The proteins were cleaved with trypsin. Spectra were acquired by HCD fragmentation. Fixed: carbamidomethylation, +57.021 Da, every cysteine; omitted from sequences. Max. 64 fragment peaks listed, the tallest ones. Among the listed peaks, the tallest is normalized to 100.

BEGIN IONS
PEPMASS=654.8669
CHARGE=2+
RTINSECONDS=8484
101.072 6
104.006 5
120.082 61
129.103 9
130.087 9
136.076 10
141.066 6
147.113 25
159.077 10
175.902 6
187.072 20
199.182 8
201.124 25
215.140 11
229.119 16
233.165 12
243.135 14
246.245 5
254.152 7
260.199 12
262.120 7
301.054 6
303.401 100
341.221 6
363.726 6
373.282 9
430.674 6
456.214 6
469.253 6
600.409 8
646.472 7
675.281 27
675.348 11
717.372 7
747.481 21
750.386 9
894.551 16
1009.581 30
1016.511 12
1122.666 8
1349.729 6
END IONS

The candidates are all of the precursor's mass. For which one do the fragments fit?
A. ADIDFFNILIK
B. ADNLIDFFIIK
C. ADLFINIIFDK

The answer is ADIDFFNILIK, option A.

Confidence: confident, 99%
Peak assignments: 147.113 [y1], 260.199 [y2], 373.282 [y3], 600.409 [y5], 747.481 [y6], 894.551 [y7], 1009.581 [y8], 1122.666 [y9], 187.072 [b2], 129.103 [y1-H2O], 130.087 [y1-NH3], 159.077 [a2], 341.221 [NIL internal], 120.082 [imm F]